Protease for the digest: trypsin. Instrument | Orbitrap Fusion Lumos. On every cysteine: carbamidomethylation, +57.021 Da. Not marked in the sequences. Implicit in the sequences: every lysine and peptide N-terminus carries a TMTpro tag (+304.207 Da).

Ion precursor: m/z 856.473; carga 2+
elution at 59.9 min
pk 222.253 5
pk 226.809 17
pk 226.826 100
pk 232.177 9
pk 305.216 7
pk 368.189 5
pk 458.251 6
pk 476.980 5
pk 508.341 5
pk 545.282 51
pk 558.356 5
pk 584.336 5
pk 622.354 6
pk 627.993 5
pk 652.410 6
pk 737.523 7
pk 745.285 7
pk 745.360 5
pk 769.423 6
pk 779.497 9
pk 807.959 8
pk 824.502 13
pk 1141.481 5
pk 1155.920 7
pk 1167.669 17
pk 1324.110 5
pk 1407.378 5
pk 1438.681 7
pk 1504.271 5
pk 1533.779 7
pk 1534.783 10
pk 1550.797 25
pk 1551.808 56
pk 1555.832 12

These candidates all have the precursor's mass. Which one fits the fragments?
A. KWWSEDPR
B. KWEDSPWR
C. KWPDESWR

The answer is KWEDSPWR, option B. Ion types: b and y; matched: 2 for A, 6 for B and 2 for C.

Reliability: 0.95
Assigned peaks: 305.216 intact tag | 458.251 y3 | 545.282 y4 | 584.336 b4²⁺ | 737.523 b1 | 769.423 b7²⁺ | 1167.669 b4